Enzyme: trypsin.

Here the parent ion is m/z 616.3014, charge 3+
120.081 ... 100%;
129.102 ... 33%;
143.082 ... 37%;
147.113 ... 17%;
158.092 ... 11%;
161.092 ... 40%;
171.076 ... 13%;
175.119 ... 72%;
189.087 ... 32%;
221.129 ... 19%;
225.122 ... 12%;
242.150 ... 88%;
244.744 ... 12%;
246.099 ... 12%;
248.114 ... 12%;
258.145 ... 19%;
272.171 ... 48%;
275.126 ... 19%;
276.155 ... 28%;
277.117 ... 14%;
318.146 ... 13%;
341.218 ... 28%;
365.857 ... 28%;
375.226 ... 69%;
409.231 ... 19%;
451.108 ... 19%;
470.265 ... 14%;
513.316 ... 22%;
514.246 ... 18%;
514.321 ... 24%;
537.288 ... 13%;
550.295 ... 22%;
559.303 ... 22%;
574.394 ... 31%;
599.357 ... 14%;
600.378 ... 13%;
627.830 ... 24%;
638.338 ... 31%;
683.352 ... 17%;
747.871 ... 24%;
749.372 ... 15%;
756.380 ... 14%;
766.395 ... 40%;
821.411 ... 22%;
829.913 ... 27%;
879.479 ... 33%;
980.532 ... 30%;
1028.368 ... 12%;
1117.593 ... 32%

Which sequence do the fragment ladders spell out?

Precursor m/z 616.3014 at 3+ works out to 1845.882 Da neutral mass.

y series, read from the C-terminus, beginning at water plus a proton (19.018):
y1 175.119: +156.101 = R
y2 272.171: +97.052 = P
y3 409.231: +137.060 = H
y4 537.288: +128.057 = Q
y5 638.338: +101.050 = T
y6 766.395: +128.057 = Q
y7 879.479: +113.084 = L/I
y8 980.532: +101.053 = T
y9 1117.593: +137.061 = H
Going from the last y ion to the whole peptide (MH+): 729.30 = a stretch of undetermined residues

So far the sequence reads {729.30}HTLQTQHPR, with masses in place of the unread parts. Each L may be isoleucine.

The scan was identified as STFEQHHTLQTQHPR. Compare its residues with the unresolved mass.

729.30 = STFEQH (calculated 729.308)
Its calculated mass is 1845.887 Da, and the precursor gives 1845.882.

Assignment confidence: 0.99
Annotated peaks: 175.119 is y1, 272.171 is y2, 409.231 is y3, 537.288 is y4, 638.338 is y5, 766.395 is y6, 879.479 is y7, 980.532 is y8, 1117.593 is y9, 559.303 is y9(2+), 627.830 is y10(2+), 756.380 is y12(2+), 829.913 is y13(2+), 189.087 is b2, 158.092 is y1-NH3, 749.372 is y6-NH3, 550.295 is y9-H2O(2+), 683.352 is y11-NH3(2+), 747.871 is y12-NH3(2+), 821.411 is y13-NH3(2+), 171.076 is b2-H2O, 318.146 is b3-H2O, 161.092 is a2, 242.150 is int LQ, 275.126 is int HH, 277.117 is int FE, 120.081 is immonium F